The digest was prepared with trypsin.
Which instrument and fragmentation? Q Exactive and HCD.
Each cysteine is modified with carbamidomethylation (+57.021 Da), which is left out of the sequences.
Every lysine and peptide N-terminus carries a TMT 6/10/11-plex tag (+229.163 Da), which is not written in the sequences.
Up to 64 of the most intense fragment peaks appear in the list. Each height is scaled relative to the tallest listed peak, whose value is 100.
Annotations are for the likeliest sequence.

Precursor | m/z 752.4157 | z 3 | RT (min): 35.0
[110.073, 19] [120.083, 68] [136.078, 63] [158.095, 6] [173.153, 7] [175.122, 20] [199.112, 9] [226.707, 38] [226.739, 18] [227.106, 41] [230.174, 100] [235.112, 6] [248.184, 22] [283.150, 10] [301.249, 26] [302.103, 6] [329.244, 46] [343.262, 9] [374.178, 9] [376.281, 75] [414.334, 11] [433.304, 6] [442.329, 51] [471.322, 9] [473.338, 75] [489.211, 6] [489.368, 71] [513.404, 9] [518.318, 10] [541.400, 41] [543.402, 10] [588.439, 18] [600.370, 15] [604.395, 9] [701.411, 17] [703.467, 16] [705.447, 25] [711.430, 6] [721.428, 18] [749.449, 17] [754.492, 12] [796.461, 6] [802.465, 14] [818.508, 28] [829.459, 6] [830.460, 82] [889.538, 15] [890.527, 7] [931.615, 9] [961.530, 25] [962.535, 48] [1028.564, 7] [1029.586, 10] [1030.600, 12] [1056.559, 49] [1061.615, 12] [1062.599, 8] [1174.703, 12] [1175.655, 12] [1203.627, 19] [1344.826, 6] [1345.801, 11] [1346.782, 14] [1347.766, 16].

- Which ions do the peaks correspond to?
  120.08 = imm(F); 136.08 = imm(Y); 230.17 = tag ion; 302.10 = int ADD; 343.26 = b(1); 374.18 = int PEF; 376.28 = y(1); 471.32 = b(2); 489.37 = y(2); 588.44 = y(3); 600.37 = b(3); 701.41 = b(4); 703.47 = y(4); 802.47 = a(5); 818.51 = y(5); 830.46 = b(5); 889.54 = y(6); 890.53 = y(6) M+1; 1028.56 = a(7); 1056.56 = b(7); 1203.63 = b(8)

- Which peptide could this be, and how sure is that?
  LQETEPEFYADDVIK
Certainty: near certain
Another precursor seems to contribute: VIVPDFEPK, charge 2, m/z 751.47; its peaks: 442.33 = b(2); 473.34 = y(2); 541.40 = b(3); 749.45 = y(4); 961.53 = y(6); 1029.59 = b(7)